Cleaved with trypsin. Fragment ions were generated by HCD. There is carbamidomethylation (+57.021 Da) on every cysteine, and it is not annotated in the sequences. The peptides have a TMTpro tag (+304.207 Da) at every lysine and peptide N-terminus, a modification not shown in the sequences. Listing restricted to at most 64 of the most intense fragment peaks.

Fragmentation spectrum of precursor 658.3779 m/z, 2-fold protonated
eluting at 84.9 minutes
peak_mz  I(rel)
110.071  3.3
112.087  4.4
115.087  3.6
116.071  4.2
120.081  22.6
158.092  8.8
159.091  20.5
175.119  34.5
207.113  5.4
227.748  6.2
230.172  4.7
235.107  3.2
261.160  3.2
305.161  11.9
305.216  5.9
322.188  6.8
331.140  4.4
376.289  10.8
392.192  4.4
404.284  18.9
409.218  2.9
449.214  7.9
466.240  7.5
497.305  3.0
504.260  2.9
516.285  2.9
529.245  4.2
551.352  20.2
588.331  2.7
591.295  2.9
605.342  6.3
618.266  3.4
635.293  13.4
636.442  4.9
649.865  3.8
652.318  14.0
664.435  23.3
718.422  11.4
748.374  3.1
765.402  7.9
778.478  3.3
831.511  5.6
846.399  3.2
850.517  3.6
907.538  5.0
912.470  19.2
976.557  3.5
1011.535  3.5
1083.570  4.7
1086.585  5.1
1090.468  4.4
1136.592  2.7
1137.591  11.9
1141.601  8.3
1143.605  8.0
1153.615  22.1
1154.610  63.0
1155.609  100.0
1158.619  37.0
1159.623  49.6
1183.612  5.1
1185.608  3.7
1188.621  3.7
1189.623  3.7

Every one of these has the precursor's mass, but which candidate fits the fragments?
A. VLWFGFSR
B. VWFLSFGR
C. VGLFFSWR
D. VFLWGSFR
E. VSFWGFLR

D, VFLWGSFR. b and y ions matched: 7 for A, 5 for B, 3 for C, 12 for D and 3 for E.

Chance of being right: 99%
Identified fragments: 112.09 imm(R-NH3) | 120.08 imm(F) | 158.09 y1-NH3 | 159.09 imm(W) | 175.12 y1 | 305.16 y2-NH3 | 305.22 whole tag | 322.19 y2 | 331.14 int(WGS) | 376.29 a1 | 392.19 y3-NH3 | 404.28 b1 | 409.22 y3 | 449.21 y4-NH3 | 466.24 y4 | 504.26 int(FLWG) | 551.35 b2 | 635.29 y5-NH3 | 636.44 a3 | 649.87 p-NH3²⁺ | 652.32 y5 | 664.44 b3 | 748.37 y6-NH3 | 765.40 y6 | 850.52 b4 | 907.54 b5 | 912.47 y7 | 976.56 b6-H2O